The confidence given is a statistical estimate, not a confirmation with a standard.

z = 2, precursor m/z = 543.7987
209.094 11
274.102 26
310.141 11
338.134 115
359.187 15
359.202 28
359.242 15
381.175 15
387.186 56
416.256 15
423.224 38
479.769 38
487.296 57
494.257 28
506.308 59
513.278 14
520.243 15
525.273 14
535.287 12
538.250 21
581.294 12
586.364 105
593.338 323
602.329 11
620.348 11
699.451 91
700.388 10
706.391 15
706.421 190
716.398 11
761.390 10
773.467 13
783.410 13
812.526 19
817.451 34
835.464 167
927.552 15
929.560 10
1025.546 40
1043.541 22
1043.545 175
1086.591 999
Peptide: AT[-18.0106]PEISFAIR, strong
Elemental formula: C50H79N13O14 | Theoretical neutral mass: 1085.5869 Da | Mass error: -3.8 ppm | Share of listed intensity explained: 66% | Backbone bonds with an ion: 5 of 9 | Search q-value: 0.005 | Taxon: Akkermansia muciniphila | Neutral mass: 1085.583 Da | Order not shown by the fragments: A1-P3, A8-R10
Ions assigned: 310.141 (internal-T[-18.0106]PE); 359.242 (y_3); 381.175 (b_4); 423.224 (internal-T[-18.0106]PEI); 494.257 (b_5); 506.308 (y_4); 535.287 (precursor-NH3^2); 581.294 (b_6); 593.338 (y_5); 706.421 (y_6); 817.451 (y_7-H2O); 835.464 (y_7); 1086.591 (precursor)

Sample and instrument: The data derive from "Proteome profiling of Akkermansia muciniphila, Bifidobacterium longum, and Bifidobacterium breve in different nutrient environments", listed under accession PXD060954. This sample is of Akkermansia muciniphila ATCC BAA-835 origin. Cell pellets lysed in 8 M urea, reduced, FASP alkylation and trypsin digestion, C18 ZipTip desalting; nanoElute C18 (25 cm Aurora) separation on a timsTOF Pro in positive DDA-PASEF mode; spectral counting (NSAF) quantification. Recorded for this sample: strain: ATCC BAA-835; treatment: monoculture; medium: BHI base medium; material: cell pellet; time: 24 h. Cleavage enzyme: trypsin. The mass spectrometer used for acquisition was timsTOF Pro.